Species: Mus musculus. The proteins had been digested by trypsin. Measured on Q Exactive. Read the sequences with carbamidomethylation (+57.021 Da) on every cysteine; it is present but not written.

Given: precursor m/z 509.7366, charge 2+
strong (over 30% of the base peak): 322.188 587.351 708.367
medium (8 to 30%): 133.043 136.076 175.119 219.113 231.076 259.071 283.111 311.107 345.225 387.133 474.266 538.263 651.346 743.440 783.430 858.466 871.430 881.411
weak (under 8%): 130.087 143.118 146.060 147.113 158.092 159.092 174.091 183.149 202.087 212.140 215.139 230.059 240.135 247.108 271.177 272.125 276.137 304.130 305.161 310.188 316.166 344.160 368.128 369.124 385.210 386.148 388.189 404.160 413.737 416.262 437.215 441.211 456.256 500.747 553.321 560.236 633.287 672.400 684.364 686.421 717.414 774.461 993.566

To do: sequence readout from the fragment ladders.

A neutral mass of 1017.459 Da follows from the precursor at m/z 509.7366 with charge 2+.

y ladder from the C-terminus, baseline water + proton = 19.018:
y1 175.119: +156.101 = R
y2 322.188: +147.069 = F
y3 437.215: +115.027 = D
y4 538.263: +101.048 = T
y5 651.346: +113.083 = L/I
y6 708.367: +57.021 = G
y7 871.430: +163.063 = Y
MH+ minus the last y ion: 147.04 = M(+15.99)

b ladder as read from the N-terminus, with a proton (1.007) as the base:
b2 311.107: +310.100 = a gap consistent with M(+15.99) + Y
b3 368.128: +57.021 = G

M[Oxidation]YGITDFR matches; calculated mass 1017.459 Da. Note that the steps do not separate L from I.

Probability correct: 99%
Explained peaks: 136.076 = immonium Y; 158.092 = y1-NH3+; 175.119 = y1+; 215.139 = internal IT; 247.108 = b2-CH4SO+; 283.111 = a2+; 304.130 = b3-CH4SO+; 305.161 = y2-NH3+; 311.107 = b2+; 322.188 = y2+; 368.128 = b3+; 437.215 = y3+; 538.263 = y4+; 633.287 = b6-CH4SO+; 651.346 = y5+; 708.367 = y6+; 871.430 = y7+